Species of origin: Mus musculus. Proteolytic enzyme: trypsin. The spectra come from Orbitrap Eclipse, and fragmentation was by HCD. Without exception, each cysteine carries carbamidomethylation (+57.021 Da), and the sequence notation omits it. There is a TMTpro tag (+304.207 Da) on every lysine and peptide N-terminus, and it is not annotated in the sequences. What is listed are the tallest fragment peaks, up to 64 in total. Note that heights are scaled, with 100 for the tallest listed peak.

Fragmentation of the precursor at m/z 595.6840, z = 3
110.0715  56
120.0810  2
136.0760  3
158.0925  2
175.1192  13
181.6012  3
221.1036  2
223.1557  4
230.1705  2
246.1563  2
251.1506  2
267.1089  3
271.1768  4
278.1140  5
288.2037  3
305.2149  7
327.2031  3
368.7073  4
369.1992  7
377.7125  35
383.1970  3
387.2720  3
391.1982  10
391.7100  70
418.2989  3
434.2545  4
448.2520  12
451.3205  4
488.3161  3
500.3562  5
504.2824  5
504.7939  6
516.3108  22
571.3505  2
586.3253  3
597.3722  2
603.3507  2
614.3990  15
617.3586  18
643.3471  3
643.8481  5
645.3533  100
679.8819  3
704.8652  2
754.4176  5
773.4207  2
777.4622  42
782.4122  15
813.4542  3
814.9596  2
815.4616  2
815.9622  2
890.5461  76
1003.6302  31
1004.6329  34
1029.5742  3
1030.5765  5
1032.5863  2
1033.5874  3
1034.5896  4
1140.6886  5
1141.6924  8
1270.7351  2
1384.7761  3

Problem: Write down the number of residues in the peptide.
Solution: The peptide is 12 residues long.

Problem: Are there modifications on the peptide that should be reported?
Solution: Modifications to report: none.

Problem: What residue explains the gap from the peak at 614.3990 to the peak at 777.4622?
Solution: A gap of 163.0632 fits tyrosine (Y), residue mass 163.0633.

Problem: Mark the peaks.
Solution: imm. H at 110.0715; imm. Y at 136.0760; y1-NH3 at 158.0925; y1 at 175.1192; int(HI-CO) at 223.1557; int(HI) at 251.1506; int(EH) at 267.1089; y2-NH3 at 271.1768; int(YN) at 278.1140; y2 at 288.2037; cleaved tag at 305.2149; int(NLV) at 327.2031; b4-NH3++ at 383.1970; y3 at 387.2720; int(LYN) at 391.1982; b4++ at 391.7100; b5++ at 448.2520; a2 at 488.3161; y4 at 500.3562; int(ILYN) at 504.2824; b6++ at 504.7939; b2 at 516.3108; b7++ at 586.3253; y5-NH3 at 597.3722; y5 at 614.3990; a3 at 617.3586; b8++ at 643.3471; b8++ iso1 at 643.8481; b3 at 645.3533; a4 at 754.4176; y6 at 777.4622; b4 at 782.4122; y7 at 890.5461; y8 at 1003.6302; y8 iso1 at 1004.6329; y9 at 1140.6886

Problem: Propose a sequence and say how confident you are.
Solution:
1. PNEHILYNLVLR - 0.99

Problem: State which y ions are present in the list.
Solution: y1, y2, y3, y4, y5, y6, y7, y8 and y9.